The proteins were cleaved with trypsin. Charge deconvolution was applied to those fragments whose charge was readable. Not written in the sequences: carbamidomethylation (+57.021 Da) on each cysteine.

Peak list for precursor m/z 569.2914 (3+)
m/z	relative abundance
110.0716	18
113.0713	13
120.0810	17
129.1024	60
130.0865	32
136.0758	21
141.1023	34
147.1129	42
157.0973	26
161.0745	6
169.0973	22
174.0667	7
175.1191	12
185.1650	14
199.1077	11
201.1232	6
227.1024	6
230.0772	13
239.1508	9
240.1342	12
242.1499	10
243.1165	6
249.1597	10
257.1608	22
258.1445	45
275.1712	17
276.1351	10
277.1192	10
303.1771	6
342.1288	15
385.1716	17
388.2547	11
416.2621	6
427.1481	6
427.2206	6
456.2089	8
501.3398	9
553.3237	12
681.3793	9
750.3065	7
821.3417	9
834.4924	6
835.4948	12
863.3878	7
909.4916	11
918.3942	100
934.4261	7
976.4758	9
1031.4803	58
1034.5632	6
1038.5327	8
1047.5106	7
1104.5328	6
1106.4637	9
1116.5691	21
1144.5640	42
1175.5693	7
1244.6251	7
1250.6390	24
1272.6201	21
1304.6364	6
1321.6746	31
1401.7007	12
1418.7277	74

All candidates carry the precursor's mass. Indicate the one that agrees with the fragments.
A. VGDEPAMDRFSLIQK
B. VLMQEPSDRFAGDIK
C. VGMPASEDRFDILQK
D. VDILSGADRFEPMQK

Candidate C.

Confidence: very strong, 99%
Assignments: immonium F at 120.0810, a2 at 129.1024, y1-NH3 at 130.0865, y1 at 147.1129, b2 at 157.0973, y2-H2O at 257.1608, y2-NH3 at 258.1445, y2 at 275.1712, int. PASE at 385.1716, y3 at 388.2547, y4 at 501.3398, y8 at 1034.5632, y10 at 1250.6390, y11 at 1321.6746, y12-NH3 at 1401.7007, y12 at 1418.7277